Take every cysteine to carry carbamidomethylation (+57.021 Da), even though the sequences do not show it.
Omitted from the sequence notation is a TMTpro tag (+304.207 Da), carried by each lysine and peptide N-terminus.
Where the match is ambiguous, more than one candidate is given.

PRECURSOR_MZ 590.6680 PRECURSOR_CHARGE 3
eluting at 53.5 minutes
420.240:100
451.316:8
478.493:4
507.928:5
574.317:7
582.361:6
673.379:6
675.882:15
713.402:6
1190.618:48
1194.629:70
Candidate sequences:
- DPGVLDRMMK (high, 99%)
Modifications: only the fixed ones | Error: -0.2 ppm | Backbone bonds with an ion: 6 of 9 | Organism: Homo sapiens | Order taken from the database: P2-G3, L5-R7
Annotated peaks: 420.240 -> b1; 675.882 -> y9(2+); 451.316 -> y1; 574.317 -> b3; 713.402 -> y3; 673.379 -> b4; 582.361 -> y2

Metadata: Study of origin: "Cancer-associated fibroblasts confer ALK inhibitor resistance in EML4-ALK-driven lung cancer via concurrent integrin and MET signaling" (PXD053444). organism=Homo sapiens. The sample: run type: fraction series; extract: whole proteome (no phospho-enrichment); tmt channels: vehicle (DMSO) or ALK inhibitor (AL1), monoculture or coculture with fibroblasts, 4 replicates each; fraction: 18. Digestion: trypsin. Data were collected on Q Exactive.